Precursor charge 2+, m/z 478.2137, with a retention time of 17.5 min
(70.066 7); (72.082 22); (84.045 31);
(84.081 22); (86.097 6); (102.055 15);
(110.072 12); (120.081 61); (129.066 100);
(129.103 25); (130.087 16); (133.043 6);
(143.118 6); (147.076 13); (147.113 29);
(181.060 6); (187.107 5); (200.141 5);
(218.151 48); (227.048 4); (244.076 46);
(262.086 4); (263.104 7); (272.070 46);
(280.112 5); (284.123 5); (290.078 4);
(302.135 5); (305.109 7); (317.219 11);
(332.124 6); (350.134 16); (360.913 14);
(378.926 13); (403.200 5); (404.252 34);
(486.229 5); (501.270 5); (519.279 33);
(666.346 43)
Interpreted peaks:
* 72.082 = immonium V
* 84.045 = immonium E-H2O
* 84.081 = immonium K-NH3
* 102.055 = a1
* 120.081 = immonium F
* 129.103 = y1-H2O
* 130.087 = y1-NH3
* 133.043 = immonium C(cam)
* 147.113 = y1
* 187.107 = int. SV
* 200.141 = y2-H2O
* 218.151 = y2
* 262.086 = a2
* 263.104 = int. FD
* 272.070 = b2-H2O
* 284.123 = int. DSV-H2O
* 290.078 = b2
* 302.135 = int. DSV
* 317.219 = y3
* 332.124 = int. FDS-H2O
* 350.134 = int. FDS
* 404.252 = y4
* 501.270 = y5-H2O
* 519.279 = y5
* 666.346 = y6
Assignment: EC[Carbamidomethyl]FDSVAK, probability 99%
Mods: carbamidomethylation on C2; Elemental formula: C40H62N10O15S; Calculated mass: 954.4117 Da; Error: +1.2 ppm; Explained intensity: 67%; Protein match: L-lactate dehydrogenase (SMACR_01412, A0A8S8ZVU1); Organism: Sordaria macrospora; Residues whose order the peaks leave open: E1-C2

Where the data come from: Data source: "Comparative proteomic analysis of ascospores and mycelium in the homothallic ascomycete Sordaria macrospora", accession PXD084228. Sample species: Sordaria macrospora. Sample details: genotype: wild type; medium: SWG medium. The protease used was trypsin. MS/MS on Q Exactive HF, fragmentation by HCD.